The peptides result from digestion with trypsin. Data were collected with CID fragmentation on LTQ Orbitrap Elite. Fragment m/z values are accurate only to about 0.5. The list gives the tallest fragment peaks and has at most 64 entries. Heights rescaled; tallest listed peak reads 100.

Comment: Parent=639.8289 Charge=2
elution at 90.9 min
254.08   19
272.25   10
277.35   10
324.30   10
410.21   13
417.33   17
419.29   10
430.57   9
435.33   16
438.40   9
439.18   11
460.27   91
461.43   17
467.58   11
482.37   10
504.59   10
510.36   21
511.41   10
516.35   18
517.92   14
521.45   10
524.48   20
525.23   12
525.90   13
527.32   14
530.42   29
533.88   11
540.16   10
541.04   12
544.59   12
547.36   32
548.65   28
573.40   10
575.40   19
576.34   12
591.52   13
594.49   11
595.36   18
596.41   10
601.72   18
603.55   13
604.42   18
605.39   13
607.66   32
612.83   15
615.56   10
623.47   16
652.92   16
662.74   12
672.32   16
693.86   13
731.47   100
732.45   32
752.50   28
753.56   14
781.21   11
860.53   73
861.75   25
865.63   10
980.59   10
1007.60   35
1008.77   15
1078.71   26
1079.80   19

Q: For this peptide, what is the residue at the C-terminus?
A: Arginine (R)

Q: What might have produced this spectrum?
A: LSAFEVGDWVR
Confidence: high, 95%
Competing matches: none

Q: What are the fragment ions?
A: 272.25 (b3), 419.29 (b4), 460.27 (y3), 461.43 (y3 13C), 530.42 (b5-H2O), 575.40 (y4), 731.47 (y6), 732.45 (y6 13C), 860.53 (y7), 1007.60 (y8), 1008.77 (y8 13C), 1078.71 (y9), 1079.80 (y9 13C)

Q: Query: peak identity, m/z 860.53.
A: m/z 860.53 is due to y7, that is, the last 7 residues (EVGDWVR), charge 1+.

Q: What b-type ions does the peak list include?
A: b3 and b4.